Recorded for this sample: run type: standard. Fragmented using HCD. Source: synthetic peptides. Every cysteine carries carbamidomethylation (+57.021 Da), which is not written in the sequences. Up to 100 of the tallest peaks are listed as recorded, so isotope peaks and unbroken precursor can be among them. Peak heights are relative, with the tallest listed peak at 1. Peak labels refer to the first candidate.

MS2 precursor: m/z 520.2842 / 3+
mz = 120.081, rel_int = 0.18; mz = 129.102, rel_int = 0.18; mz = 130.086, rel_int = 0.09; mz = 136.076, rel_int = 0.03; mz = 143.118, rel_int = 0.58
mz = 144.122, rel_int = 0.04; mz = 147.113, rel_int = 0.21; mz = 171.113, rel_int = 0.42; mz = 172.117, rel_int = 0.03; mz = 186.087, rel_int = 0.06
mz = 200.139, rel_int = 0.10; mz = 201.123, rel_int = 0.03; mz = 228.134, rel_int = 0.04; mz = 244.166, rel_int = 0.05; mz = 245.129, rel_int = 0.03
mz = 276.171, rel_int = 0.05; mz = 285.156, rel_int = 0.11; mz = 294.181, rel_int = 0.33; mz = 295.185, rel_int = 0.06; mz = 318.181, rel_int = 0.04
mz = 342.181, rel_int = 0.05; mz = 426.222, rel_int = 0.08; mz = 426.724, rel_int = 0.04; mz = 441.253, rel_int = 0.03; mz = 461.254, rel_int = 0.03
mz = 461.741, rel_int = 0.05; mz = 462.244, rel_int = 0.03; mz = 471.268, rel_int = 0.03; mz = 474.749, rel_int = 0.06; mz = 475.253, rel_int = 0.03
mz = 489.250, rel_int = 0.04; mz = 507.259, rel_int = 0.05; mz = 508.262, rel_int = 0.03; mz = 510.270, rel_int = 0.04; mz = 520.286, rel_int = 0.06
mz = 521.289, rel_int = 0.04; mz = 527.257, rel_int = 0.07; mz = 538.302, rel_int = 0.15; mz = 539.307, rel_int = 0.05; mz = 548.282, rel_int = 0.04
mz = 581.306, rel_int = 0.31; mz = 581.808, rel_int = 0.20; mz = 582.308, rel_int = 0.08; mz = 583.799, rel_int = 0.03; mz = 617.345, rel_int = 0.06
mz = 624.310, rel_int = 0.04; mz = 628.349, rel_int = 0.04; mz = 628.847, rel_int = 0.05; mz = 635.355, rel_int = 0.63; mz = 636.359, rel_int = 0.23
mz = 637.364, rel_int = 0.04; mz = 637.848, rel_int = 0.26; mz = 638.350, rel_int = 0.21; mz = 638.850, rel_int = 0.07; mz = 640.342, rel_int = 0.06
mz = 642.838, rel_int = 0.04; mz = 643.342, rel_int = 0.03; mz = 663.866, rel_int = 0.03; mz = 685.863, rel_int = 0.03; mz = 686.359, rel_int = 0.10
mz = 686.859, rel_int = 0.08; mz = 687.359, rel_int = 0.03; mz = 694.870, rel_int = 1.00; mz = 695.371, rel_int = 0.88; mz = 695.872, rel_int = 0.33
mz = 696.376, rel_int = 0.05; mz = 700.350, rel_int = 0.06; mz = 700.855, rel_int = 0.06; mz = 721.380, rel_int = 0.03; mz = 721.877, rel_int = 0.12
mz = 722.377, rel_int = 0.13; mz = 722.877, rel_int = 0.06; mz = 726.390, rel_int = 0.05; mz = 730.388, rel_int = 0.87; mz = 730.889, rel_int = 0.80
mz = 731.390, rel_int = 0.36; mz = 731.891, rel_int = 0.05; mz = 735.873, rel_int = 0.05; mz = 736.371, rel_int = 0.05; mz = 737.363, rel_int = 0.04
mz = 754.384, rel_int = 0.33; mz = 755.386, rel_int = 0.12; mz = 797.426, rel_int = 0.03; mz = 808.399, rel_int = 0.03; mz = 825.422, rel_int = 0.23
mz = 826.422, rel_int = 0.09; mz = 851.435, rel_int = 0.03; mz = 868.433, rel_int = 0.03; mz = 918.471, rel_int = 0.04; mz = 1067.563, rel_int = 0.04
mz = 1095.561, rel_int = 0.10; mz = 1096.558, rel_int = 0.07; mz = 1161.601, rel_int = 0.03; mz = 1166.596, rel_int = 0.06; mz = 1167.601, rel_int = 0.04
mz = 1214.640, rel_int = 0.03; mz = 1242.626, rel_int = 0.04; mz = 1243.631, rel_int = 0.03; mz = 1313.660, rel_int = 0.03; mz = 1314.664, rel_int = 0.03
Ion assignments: 120.081 (immonium F), 129.102 (y1-18), 130.086 (y1-17), 143.118 (a2), 144.122 (a2 isotope), 147.113 (y1), 171.113 (b2), 172.117 (b2 isotope), 186.087 (internal AN), 200.139 (internal NL-28), 201.123 (internal LS), 228.134 (internal NL), 245.129 (internal PF), 276.171 (y2-18), 285.156 (b3), 294.181 (y2), 295.185 (y2 isotope), 318.181 (y5(2+)), 342.181 (internal PPF), 441.253 (y3), 471.268 (internal NLSR), 489.250 (internal PPFF), 520.286 (parent(3+)), 538.302 (y4), 539.307 (y4 isotope), 581.306 (y10(2+)), 581.808 (y10(2+) isotope), 582.308 (y10(2+) 2nd isotope), 628.847 (y11-18(2+)), 635.355 (y5), 636.359 (y5 isotope), 637.364 (y5 2nd isotope), 637.848 (y11(2+)), 638.350 (y11(2+) isotope), 638.850 (y11(2+) 2nd isotope), 685.863 (y12-18(2+)), 686.359 (y12-17(2+)), 686.859 (y12-17(2+) isotope), 687.359 (y12-17(2+) 2nd isotope), 694.870 (y12(2+)), 695.371 (y12(2+) isotope), 695.872 (y12(2+) 2nd isotope), 696.376 (y12(2+) 3rd isotope), 721.380 (y13-18(2+)), 721.877 (y13-17(2+)), 722.377 (y13-17(2+) isotope), 722.877 (y13-17(2+) 2nd isotope), 730.388 (y13(2+)), 730.889 (y13(2+) isotope), 731.390 (y13(2+) 2nd isotope), 731.891 (y13(2+) 3rd isotope), 918.471 (y8), 1161.601 (y10)
Best candidate: VANLSRGPEPPFFK
Confidence: 99%
Also possible: none
Backbone bonds with an ion: 10 of 13 | Residues whose order the peaks leave open: S5-R6, G7-E9